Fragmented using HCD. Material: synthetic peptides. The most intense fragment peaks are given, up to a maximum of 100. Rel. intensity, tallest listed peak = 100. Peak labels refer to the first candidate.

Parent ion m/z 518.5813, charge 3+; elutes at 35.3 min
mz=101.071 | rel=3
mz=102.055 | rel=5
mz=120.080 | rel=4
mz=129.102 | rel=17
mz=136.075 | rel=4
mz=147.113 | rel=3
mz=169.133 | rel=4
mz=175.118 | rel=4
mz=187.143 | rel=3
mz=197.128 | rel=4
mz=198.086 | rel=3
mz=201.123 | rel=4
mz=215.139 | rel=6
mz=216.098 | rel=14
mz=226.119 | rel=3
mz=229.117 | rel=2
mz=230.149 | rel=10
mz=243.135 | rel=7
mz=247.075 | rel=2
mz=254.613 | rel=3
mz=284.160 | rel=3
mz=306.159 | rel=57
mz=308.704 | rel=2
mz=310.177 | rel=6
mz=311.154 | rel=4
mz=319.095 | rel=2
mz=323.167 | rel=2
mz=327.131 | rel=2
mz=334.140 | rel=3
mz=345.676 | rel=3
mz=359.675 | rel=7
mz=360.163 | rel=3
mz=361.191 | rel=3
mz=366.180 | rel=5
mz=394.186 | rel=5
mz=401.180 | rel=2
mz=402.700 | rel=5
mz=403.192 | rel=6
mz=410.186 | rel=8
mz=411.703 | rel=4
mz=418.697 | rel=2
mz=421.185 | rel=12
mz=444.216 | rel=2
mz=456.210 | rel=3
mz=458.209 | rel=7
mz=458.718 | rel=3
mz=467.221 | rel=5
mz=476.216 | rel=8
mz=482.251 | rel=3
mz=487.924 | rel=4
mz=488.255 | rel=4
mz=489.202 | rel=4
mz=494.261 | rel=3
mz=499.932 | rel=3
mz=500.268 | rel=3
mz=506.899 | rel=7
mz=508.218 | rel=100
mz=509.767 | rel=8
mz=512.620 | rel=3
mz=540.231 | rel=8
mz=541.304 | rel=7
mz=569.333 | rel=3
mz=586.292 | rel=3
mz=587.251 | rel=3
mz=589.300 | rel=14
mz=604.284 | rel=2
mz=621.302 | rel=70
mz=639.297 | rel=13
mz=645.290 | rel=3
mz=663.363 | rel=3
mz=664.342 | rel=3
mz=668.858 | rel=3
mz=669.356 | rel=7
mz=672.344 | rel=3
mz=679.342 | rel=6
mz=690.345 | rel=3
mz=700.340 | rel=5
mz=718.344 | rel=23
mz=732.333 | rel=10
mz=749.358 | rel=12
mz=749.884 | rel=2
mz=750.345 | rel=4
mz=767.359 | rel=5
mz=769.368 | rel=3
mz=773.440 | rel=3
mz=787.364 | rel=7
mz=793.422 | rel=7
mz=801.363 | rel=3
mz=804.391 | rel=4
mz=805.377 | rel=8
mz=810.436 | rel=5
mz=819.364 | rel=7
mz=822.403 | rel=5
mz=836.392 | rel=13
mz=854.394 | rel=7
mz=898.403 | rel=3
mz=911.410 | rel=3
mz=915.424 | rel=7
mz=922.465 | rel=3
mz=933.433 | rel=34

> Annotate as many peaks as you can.
mz,ion
101.071,imm Q
102.055,imm E
175.118,y_1
198.086,int. SQ-H2O
201.123,int. IS
215.139,int. LE-CO
216.098,int. SQ
229.117,int. DL
230.149,b_2
243.135,int. LE
247.075,int. MD
254.613,y_4^2
306.159,y_2
311.154,y_5^2
359.675,b_6^2
361.191,b_3
366.180,y_6-H2O^2
394.186,b_7-H2O^2
403.192,b_7^2
410.186,y_7-NH3^2
418.697,y_7^2
421.185,y_3
458.209,b_4-H2O
467.221,b_8^2
476.216,b_4
488.255,int. KMDL
489.202,int. MDLE
508.218,y_4
589.300,b_5
621.302,y_5
690.345,a_6
718.344,b_6
732.333,y_6-NH3
749.358,y_6
787.364,b_7-H2O
805.377,b_7
819.364,y_7-NH3
836.392,y_7
915.424,b_8-H2O
933.433,b_8

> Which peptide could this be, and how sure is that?
TKMDLESQISDMR, firm

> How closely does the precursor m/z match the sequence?
By calculation the m/z is 518.5815, which means an error of -0.3 ppm.

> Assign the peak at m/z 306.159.
What appears at m/z 306.159 is y_2, namely the last 2 residues (MR), charge 1+.

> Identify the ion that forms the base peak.
Identity of m/z 508.218: y_4 - the last 4 residues (SDMR), charge 1+.